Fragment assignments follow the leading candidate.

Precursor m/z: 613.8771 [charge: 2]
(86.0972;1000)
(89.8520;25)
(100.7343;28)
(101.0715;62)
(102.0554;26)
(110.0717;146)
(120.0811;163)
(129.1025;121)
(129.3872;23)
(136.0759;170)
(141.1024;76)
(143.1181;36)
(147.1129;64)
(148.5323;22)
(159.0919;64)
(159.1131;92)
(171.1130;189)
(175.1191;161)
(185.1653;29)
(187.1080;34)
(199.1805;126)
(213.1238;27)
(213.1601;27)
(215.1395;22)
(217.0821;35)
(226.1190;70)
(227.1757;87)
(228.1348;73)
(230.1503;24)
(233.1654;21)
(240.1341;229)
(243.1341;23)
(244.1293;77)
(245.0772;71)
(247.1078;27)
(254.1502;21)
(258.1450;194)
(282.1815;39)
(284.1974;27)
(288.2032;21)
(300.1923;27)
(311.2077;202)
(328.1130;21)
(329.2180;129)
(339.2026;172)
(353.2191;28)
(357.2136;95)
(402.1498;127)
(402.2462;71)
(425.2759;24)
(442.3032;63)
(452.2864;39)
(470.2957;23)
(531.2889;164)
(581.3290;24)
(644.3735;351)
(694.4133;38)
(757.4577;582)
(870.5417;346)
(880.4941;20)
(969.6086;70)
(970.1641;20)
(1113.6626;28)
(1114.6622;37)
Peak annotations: 175.1191: y1 +R | 288.2032: y2 +L | 402.2462: y3 +N | 531.2889: y4 +E | 644.3735: y5 +L | 757.4577: y6 +L | 870.5417: y7 +I | 969.6086: y8 +V | 1113.6626: y10 +GS | 171.1130: b2 +LG | 258.1450: b3 +S | 357.2136: b4 +V | 470.2957: b5 +I | 240.1341: b3-H2O | 339.2026: b4-H2O | 452.2864: b5-H2O | 143.1181: a2 | 230.1503: a3 | 329.2180: a4 | 442.3032: a5 | 159.1131: SV-CO internal | 185.1653: VI-CO internal | 187.1080: SV internal | 199.1805: IL-CO internal | 213.1601: VI internal | 215.1395: LE-CO internal | 226.1190: GSV-H2O internal | 227.1757: IL internal | 228.1348: NL internal | 243.1341: LE internal | 244.1293: GSV internal | 282.1815: SVI-H2O internal | 300.1923: SVI internal | 86.0972: immonium L/I | 102.0554: immonium E | 1114.6622: y10 isotope
Likeliest peptide: LGSVILLENLR - very strong
Mods: none | Formula: C55H99N15O16 | Monoisotopic mass: 1225.7394 Da | Mass error: +0.2 ppm | Bond coverage: 10 of 10 | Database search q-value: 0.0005 | Measured neutral mass: 1225.740 Da | Residues the ladder does not order: none

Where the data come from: The proteins had been digested by trypsin. MS used: Q Exactive.